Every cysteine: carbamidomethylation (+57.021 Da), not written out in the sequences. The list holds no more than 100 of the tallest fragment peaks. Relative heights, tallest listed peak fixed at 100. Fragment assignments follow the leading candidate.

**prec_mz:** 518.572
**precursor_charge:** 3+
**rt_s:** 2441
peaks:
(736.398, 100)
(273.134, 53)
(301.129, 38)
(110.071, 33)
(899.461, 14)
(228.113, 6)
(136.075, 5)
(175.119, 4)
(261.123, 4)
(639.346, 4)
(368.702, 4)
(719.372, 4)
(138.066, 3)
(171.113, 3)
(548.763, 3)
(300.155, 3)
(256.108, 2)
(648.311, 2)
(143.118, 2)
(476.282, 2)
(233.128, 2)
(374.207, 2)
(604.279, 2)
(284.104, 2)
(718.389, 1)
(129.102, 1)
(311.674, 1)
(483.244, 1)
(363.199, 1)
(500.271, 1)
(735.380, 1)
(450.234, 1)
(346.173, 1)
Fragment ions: 175.119 y_1 +R | 311.674 y_4++ +QYR | 483.244 y_7++ +EVD | 548.763 y_8++ +M | 648.311 y_10++ +AQ | 604.279 y_9-NH3++ | 136.075 immonium Y
Suggested sequence: EEAQMEVDQYRR
Conf.: very likely, 90%
Also possible: none close
Chemical formula: C63H100N20O24S; Monoisotopic mass: 1552.6940 Da; Intensity explained: 6%; Bond coverage: 5 of 11; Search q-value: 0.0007; Protein: V-type proton ATPase subunit G 2 (ATP6V1G2, Q0VCV6); Residues: 38-49; Observed mass: 1552.694 Da; Residues the ladder does not order: A3-Q4, E6-D8, Q9-R11
Likely also present: HYPYISTR/2 at m/z 518.76, with 301.129 b_2 | 363.199 y_3 | 476.282 y_4 | 639.346 y_5 | 736.398 y_6 | 899.461 y_7

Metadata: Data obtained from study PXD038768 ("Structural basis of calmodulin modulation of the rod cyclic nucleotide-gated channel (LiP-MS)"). The sample derives from Bos taurus. Recorded for this sample: material: rod outer segment membranes. Proteolysis: trypsin. How were the spectra acquired? On Orbitrap Exploris 480, using HCD.